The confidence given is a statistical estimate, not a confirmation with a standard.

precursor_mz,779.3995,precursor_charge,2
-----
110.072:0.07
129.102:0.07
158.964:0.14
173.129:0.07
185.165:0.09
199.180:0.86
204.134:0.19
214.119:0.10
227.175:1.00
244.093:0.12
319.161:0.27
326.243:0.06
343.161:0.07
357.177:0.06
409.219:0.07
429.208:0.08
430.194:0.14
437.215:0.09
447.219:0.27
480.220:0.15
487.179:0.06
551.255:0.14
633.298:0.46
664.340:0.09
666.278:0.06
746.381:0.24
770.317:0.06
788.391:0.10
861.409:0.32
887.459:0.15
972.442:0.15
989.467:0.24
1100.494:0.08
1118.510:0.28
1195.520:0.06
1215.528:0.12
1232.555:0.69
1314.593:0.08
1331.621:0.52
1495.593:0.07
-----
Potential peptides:
  ILVNEQDLWQDGK | 99%
Formula: C69H108N18O23
Monoisotopic mass: 1556.7835 Da
Error: +0.6 ppm
Explained intensity: 82%
Backbone bonds with an ion: 10 of 12
Neutral mass: 1556.784 Da
Annotated peaks:
227.175	b_2
199.180	a_2
1232.555	y_10
1331.621	y_11
633.298	y_5
861.409	y_7
1118.510	y_9
447.219	y_4
319.161	y_3
746.381	y_6
989.467	y_8
204.134	y_2
972.442	y_8-NH3
430.194	y_4-NH3
1215.528	y_10-NH3
244.093	internal NE
214.119	internal VN
429.208	y_4-H2O
1100.494	y_9-H2O
1314.593	y_11-NH3
129.102	y_1-H2O
343.161	internal VNE
487.179	internal NEQD
326.243	b_3
357.177	internal QDL

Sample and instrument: Species of origin: Nitrososphaera viennensis EN76. Experimental condition: strain: EN76; material: membrane fraction; medium: freshwater medium with ammonium chloride and pyruvate; setting: continuous bioreactor culture; extract: n-dodecyl-beta-D-maltoside solubilised membrane proteins, gel bands. The protein sample was treated with trypsin for digestion. Mass spectrometer used: Q Exactive HF. Multiply charged fragments may be listed at their singly charged m/z, since the data were charge-deconvoluted.